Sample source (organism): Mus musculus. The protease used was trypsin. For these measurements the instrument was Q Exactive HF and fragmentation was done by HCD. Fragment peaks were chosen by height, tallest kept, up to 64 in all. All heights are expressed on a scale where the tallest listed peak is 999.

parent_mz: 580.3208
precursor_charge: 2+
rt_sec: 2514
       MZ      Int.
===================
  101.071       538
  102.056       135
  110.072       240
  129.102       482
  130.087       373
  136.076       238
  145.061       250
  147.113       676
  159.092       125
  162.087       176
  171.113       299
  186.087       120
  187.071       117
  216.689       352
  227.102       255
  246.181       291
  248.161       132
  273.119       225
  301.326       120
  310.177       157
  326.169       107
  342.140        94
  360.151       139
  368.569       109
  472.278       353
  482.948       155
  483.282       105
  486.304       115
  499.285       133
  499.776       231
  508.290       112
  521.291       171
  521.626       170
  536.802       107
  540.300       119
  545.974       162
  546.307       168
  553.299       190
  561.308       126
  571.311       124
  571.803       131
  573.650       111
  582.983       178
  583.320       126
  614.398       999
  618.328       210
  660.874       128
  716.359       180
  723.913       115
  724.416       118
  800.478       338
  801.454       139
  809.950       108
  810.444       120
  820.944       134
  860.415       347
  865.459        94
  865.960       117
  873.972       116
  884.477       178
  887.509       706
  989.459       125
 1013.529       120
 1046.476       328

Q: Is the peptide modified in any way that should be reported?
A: No, none to report.

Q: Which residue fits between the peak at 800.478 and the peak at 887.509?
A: The gap equals 87.031 and corresponds to serine (S), which has a residue mass of 87.032.

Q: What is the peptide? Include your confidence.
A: SGQSWPRLTK, probability 90%

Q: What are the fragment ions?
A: 101.071 [immonium Q], 129.102 [y1-H2O+], 130.087 [y1-NH3+], 145.061 [b2+], 147.113 [y1+], 159.092 [immonium W], 248.161 [y2+], 273.119 [b3+], 342.140 [b4-H2O+], 360.151 [b4+], 499.285 [y8-H2O++], 499.776 [y8-NH3++], 508.290 [y8++], 536.802 [y9++], 571.311 [prec-H2O++], 571.803 [prec-NH3++], 614.398 [y5+], 800.478 [y6+], 887.509 [y7+], 1013.529 [b9+]

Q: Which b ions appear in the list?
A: b2, b3, b4 and b9.

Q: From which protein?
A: Prostaglandin E synthase 3 (Ptges3, Q9R0Q7), residues 82 to 91.